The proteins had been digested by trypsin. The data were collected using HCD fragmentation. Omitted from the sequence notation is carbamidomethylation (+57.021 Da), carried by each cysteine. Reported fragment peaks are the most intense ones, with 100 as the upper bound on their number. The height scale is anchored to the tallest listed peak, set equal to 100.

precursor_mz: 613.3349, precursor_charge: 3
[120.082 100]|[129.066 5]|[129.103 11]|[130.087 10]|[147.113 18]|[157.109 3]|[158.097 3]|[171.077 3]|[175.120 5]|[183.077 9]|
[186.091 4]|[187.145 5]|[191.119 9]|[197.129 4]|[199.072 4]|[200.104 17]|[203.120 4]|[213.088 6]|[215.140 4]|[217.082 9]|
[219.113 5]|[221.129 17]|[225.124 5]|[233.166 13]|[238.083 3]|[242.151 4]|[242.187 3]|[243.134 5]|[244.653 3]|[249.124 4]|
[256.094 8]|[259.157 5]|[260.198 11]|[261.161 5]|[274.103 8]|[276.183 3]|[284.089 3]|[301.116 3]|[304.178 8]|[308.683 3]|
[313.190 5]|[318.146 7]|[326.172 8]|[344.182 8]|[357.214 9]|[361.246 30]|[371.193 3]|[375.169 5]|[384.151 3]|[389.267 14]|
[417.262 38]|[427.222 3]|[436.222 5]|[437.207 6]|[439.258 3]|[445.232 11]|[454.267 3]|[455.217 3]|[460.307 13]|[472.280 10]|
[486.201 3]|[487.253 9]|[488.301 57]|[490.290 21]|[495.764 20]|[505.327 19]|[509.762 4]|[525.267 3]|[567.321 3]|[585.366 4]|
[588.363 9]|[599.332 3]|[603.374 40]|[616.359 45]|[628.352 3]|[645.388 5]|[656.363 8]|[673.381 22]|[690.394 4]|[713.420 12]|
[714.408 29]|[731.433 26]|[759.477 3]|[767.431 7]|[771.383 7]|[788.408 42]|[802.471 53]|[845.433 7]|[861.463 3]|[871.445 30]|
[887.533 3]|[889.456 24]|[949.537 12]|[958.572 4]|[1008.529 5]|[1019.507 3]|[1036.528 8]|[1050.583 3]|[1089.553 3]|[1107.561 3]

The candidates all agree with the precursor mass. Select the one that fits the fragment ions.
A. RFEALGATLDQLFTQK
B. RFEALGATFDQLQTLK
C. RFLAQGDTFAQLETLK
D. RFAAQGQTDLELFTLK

Answer: C

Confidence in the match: firm, 99%
Peak annotations: 147.113 is y1 | 260.198 is y2 | 361.246 is y3 | 490.290 is y4 | 603.374 is y5 | 731.433 is y6 | 802.471 is y7 | 949.537 is y8 | 1050.583 is y9 | 304.178 is b2 | 417.262 is b3 | 488.301 is b4 | 244.653 is b4(2+) | 616.359 is b5 | 308.683 is b5(2+) | 673.381 is b6 | 788.408 is b7 | 889.456 is b8 | 445.232 is b8(2+) | 1036.528 is b9 | 1107.561 is b10 | 129.103 is y1-H2O | 130.087 is y1-NH3 | 242.187 is y2-H2O | 472.280 is y4-H2O | 585.366 is y5-H2O | 713.420 is y6-H2O | 714.408 is y6-NH3 | 357.214 is y6-H2O(2+) | 599.332 is b5-NH3 | 771.383 is b7-NH3 | 871.445 is b8-H2O | 436.222 is b8-H2O(2+) | 1019.507 is b9-NH3 | 509.762 is b9-H2O(2+) | 1089.553 is b10-H2O | 276.183 is a2 | 389.267 is a3 | 460.307 is a4 | 588.363 is a5 | 645.388 is a6 | 861.463 is a8 | 1008.529 is a9 | 187.145 is internal TL-CO | 191.119 is internal FA-CO | 197.129 is internal TL-H2O | 199.072 is internal DT-H2O | 200.104 is internal AQ | 215.140 is internal TL | 217.082 is internal DT | 219.113 is internal FA | 221.129 is internal TF-CO | 225.124 is internal LE-H2O | 233.166 is internal FL-CO | 242.151 is internal QL | 243.134 is internal LE | 249.124 is internal TF | 256.094 is internal GDT-H2O | 261.161 is internal FL | 274.103 is internal GDT | 301.116 is internal QGD | 313.190 is internal LAQ | 326.172 is internal LET-H2O | 344.182 is internal LET | 371.193 is internal QLE | 120.082 is F immonium